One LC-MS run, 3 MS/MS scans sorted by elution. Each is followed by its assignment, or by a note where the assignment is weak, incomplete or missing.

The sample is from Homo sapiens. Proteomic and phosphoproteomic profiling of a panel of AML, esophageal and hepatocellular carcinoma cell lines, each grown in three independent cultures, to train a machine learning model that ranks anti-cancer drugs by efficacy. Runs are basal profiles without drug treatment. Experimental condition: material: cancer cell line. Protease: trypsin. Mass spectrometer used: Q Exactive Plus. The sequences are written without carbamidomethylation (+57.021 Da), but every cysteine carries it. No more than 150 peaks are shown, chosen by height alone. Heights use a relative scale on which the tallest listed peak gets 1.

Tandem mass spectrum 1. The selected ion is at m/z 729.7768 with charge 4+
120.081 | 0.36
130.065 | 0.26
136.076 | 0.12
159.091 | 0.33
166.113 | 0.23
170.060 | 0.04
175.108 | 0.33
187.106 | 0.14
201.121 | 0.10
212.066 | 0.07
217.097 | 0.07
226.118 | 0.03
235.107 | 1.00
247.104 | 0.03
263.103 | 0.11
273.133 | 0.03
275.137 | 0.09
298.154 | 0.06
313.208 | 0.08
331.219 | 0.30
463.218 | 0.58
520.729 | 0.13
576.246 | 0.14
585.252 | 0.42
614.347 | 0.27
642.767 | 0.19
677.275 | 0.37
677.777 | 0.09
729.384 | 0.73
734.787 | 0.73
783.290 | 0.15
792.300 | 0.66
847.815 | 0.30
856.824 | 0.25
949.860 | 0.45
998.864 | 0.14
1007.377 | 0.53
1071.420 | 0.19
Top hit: unknown
Measured neutral mass: 2915.078 Da

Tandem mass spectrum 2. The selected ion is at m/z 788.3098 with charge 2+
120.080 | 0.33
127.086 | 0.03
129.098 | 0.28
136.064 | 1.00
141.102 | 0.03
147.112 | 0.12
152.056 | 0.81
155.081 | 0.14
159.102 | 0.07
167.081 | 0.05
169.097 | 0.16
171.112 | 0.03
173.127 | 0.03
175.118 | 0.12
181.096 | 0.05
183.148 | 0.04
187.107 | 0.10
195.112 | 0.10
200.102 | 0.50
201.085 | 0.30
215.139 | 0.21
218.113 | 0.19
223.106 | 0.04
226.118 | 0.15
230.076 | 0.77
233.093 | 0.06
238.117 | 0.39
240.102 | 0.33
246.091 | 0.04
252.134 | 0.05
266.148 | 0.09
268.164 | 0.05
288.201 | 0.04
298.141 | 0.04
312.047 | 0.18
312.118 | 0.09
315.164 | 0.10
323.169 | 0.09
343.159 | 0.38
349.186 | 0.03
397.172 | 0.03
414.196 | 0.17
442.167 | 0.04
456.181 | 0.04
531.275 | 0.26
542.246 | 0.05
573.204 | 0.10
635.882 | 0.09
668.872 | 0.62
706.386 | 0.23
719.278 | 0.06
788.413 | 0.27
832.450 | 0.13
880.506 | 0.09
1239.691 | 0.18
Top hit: unknown
Measured neutral mass: 1574.605 Da

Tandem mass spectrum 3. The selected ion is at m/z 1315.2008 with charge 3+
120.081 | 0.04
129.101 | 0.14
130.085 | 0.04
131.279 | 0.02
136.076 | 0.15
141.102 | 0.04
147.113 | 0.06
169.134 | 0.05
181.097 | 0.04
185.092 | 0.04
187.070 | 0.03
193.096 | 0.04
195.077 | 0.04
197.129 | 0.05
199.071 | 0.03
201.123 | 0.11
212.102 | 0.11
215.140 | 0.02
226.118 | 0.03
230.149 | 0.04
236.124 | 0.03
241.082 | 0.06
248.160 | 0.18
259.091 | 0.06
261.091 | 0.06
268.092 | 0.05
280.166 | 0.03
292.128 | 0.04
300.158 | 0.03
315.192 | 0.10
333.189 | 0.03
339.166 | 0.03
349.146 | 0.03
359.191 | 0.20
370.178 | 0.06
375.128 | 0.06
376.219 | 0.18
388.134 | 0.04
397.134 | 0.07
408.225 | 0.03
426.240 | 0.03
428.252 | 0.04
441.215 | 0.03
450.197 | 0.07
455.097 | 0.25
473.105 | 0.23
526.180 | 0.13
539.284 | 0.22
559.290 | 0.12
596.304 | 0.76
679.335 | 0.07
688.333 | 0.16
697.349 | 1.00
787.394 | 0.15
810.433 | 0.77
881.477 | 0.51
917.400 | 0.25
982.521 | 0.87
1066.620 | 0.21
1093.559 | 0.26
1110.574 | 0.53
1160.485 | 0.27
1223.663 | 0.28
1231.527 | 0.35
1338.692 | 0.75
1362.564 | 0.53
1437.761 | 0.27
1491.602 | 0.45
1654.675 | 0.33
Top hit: unassigned
Measured neutral mass: 3942.581 Da